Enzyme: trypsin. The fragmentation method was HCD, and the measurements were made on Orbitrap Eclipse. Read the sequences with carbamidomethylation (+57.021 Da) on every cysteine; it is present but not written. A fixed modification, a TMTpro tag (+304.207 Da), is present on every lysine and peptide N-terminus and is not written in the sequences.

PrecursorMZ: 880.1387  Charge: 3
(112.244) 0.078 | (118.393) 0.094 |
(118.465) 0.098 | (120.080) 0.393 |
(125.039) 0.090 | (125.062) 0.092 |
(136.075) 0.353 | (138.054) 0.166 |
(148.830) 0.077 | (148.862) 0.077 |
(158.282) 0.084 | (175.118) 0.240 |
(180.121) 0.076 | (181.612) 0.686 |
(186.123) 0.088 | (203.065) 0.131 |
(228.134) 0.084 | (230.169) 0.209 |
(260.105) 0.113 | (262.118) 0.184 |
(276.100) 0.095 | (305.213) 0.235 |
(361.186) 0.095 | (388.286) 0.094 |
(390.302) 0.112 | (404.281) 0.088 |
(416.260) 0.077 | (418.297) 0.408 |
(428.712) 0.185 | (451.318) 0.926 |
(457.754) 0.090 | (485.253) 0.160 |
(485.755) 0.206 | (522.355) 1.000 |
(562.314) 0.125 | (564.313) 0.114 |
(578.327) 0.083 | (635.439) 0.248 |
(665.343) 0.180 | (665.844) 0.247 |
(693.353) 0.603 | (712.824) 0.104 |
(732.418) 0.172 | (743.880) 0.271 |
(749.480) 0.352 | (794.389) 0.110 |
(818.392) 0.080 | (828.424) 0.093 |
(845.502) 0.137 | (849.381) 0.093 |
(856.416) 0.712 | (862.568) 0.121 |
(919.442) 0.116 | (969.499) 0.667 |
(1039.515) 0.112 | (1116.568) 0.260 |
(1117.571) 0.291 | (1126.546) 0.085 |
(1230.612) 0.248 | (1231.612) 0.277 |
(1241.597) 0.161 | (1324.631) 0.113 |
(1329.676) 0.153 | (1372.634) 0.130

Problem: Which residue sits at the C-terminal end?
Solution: Lysine (K).

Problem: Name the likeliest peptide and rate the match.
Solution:
  ICDYLFNVSDSSALNLAK 0.99

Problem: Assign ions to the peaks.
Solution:
m/z 451.318: y1
m/z 522.355: y2
m/z 635.439: y3
m/z 749.480: y4
m/z 862.568: y5
m/z 418.297: b1
m/z 578.327: b2
m/z 693.353: b3
m/z 856.416: b4
m/z 969.499: b5
m/z 1116.568: b6
m/z 1230.612: b7
m/z 1329.676: b8
m/z 390.302: a1
m/z 828.424: a4
m/z 203.065: internal-SD
m/z 228.134: internal-LN
m/z 262.118: internal-FN
m/z 361.186: internal-FNV
m/z 120.080: imm. F
m/z 136.075: imm. Y
m/z 305.213: tag ion
m/z 1117.571: b6 13C
m/z 1231.612: b7 13C

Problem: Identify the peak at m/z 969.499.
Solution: The peak at m/z 969.499 is assigned to b5, which represents the first 5 residues (ICDYL), charge 1+.

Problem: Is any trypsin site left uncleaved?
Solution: No site was missed.

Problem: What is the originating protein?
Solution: Double-stranded RNA-specific adenosine deaminase (ADAR, P55265), residues 303 to 320.